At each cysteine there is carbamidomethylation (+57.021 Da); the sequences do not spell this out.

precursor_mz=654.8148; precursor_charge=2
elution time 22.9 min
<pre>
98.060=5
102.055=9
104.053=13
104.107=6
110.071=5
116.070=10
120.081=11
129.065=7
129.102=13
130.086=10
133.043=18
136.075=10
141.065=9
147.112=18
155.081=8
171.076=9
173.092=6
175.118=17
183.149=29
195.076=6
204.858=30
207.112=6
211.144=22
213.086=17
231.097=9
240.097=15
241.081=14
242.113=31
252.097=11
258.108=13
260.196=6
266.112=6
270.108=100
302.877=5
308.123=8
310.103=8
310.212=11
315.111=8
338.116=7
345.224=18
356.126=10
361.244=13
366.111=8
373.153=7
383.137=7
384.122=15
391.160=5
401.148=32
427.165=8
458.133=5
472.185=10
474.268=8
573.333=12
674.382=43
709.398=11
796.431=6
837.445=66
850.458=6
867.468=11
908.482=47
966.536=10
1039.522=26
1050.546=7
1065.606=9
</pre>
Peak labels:
y1: 175.118
y3: 345.224
y4: 474.268
y5: 573.333
y6: 674.382
y7: 837.445
y8: 908.482
y9: 1039.522
b2: 270.108
b3: 401.148
b4: 472.185
b2-18: 252.097
b3-18: 383.137
b3-17: 384.122
a2: 242.113
a3: 373.153
E immonium: 102.055
M immonium: 104.053
Y immonium: 136.075
ID: [Delta:H(2)C(2)]-ENMAYTVEGIR
Confidence in the match: 85%
Other contenders: none found
Calculated monoisotopic mass: 1307.6180 Da
Precursor error: -2.2 ppm
Matched intensity: 51%
Cleavages seen: 8 of 10
Protein: Cytochrome b-c1 complex subunit 2, mitochondrial (Uqcrc2, Q9DB77)
Protein's organism: Mus musculus
Precursor neutral mass: 1307.615 Da
Residues whose order the peaks leave open: E1-N2, G9-I10

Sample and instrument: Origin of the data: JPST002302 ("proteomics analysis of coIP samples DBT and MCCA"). Taxon: Mus musculus. Proteins were digested with trypsin. For these measurements the instrument was Q Exactive and fragmentation was done by HCD.